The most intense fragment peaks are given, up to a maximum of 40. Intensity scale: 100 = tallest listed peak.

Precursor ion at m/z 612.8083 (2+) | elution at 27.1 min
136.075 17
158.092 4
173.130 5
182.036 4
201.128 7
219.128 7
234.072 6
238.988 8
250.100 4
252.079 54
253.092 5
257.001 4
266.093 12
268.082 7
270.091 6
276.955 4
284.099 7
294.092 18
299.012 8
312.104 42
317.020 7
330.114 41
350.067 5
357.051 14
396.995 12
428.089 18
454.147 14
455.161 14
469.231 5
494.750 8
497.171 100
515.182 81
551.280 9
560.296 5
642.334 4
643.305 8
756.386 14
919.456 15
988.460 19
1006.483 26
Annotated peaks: 469.231 y4, 643.305 b6, 756.386 b7 +I, 919.456 b8 +Y, 1006.483 b9 +S, 560.296 b10(2+) +L, 988.460 b9-H2O, 551.280 b10-H2O(2+), 158.092 a2, 136.075 immonium Y
Suggested sequence: NADKVDIYSLS (near certain)
Chemical formula: C53H85N13O20
Backbone bonds with an ion: 5 of 10
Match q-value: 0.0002
Precursor neutral mass: 1223.602 Da
Peptide ends: one end was not made by the enzyme
Residues the ladder does not order: N1-D6

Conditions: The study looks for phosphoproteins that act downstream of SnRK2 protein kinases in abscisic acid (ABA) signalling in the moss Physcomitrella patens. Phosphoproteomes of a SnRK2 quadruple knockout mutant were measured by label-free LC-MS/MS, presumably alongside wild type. Experimental condition: organism: Physcomitrella patens. Protease: trypsin. What were the spectra measured on? TripleTOF 5600.